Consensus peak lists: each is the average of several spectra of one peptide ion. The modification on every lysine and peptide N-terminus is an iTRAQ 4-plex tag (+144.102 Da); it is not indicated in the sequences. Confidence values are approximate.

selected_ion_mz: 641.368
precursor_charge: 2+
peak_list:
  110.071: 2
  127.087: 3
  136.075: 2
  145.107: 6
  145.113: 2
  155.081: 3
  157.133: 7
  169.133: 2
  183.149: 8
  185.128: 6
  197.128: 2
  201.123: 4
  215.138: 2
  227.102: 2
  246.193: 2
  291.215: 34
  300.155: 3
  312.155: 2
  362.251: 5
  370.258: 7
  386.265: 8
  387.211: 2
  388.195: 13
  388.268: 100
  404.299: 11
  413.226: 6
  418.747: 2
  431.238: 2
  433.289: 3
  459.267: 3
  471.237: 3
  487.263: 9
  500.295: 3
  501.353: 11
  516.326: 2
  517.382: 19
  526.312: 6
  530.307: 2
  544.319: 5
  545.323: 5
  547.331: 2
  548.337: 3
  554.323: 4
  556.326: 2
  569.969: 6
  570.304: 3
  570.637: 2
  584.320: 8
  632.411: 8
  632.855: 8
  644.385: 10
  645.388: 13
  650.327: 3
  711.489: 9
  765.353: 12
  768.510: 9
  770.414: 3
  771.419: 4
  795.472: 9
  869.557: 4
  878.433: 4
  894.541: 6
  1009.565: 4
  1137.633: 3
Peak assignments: y1 291.215, y2 404.299, y3 517.382, y4 632.411, y5 795.472, y6 894.541, y7 1009.565, b2 388.195, b3 487.263, b4 650.327, b5 765.353, b6 878.433, a3 459.267, prec-NH3 2+ 632.855, imm Y 136.075, cleaved tag 145.107
Top candidate: QDVYDLLK - 99%
Calculated monoisotopic mass: 1280.7220 Da
Explained intensity: 32%
Residues the ladder does not order: none

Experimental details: organism=Plasmodium falciparum. Frag. method: HCD.